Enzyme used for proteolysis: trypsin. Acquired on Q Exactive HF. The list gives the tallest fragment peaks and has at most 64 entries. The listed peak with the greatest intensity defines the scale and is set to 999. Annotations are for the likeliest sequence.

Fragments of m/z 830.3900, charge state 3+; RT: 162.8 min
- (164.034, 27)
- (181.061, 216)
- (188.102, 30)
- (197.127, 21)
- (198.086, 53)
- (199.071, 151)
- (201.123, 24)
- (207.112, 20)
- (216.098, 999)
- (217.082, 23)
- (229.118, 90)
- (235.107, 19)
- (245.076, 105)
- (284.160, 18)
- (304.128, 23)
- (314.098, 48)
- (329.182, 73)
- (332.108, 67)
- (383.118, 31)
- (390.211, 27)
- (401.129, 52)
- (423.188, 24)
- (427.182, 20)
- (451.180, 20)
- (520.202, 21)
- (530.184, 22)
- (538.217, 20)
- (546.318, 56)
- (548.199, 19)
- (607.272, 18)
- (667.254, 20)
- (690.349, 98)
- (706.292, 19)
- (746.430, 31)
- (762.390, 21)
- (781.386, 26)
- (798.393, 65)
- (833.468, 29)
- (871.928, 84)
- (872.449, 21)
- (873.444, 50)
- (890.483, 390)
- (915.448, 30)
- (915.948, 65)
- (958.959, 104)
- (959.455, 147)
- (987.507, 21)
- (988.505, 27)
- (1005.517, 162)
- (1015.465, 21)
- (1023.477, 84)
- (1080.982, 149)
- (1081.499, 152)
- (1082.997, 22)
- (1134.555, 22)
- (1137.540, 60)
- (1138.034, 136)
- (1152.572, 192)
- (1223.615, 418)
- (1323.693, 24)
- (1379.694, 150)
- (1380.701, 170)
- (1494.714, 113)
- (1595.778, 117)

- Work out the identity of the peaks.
  y3 +GWK 390.21; y4 +R 546.32; y6 +SI 746.43; y7 +S 833.47; y8 +G 890.48; y9 +D 1005.52; y10 +F 1152.57; y11 +A 1223.62; y13 +GV 1379.69; y13^2 690.35; y14 +D 1494.71; y15 +T 1595.78; y15^2 798.39; y16^2 +F 871.93; y17^2 +S 915.45; y18^2 +S 958.96; y19^2 +E 1023.48; y20^2 +D 1080.98; y21^2 +I 1137.54; b2 +SQ 216.10; b3 +I 329.18; y8-NH3 873.44; y9-H2O 987.51; y10-H2O 1134.56; b2-H2O 198.09; b2-NH3 199.07; b4-NH3 427.18; a2 188.10; int SI 201.12; int SF-CO 207.11; int ES 217.08; int ID 229.12; int SF 235.11; int DE 245.08; int DES-H2O 314.10; int DES 332.11; int SSFT 423.19; int ESSF 451.18; y18^2 M+1 959.46; y21^2 M+1 1138.03; y13 M+1 1380.70

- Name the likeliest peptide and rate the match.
  1) SQIDESSFTDGVAFDGSSIRGWK, 99%

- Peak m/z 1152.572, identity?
  m/z 1152.572 is identified as y10, representing the last 10 residues (FDGSSIRGWK), charge 1+.